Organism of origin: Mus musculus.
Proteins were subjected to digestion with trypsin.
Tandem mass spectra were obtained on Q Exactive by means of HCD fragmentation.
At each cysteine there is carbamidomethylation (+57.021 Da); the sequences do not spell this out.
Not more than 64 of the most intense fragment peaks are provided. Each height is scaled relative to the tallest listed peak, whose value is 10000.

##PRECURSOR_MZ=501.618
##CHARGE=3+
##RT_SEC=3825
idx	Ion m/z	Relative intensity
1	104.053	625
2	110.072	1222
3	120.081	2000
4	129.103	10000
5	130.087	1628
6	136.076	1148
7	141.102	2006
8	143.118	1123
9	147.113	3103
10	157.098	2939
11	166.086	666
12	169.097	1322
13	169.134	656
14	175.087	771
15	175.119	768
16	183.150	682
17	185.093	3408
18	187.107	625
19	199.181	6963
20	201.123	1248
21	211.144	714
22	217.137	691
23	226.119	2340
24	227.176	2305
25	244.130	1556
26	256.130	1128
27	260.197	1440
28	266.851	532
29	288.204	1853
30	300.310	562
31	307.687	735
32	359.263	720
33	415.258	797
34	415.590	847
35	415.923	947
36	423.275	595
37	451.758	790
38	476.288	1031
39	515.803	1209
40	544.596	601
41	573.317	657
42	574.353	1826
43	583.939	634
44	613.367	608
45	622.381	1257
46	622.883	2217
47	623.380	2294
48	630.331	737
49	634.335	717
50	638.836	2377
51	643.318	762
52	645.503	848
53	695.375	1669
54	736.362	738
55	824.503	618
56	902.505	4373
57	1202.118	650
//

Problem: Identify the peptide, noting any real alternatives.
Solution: ILMDKPEMSVVLK (prob. 0.99)

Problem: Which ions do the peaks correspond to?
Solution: 104.053 imm(M) | 129.103 y1-H2O | 130.087 y1-NH3 | 147.113 y1 | 199.181 a2 | 227.176 b2 | 260.197 y2 | 359.263 y3 | 451.758 y8^2+ | 515.803 y9^2+ | 573.317 y10^2+ | 638.836 y11^2+ | 695.375 y12^2+ | 902.505 y8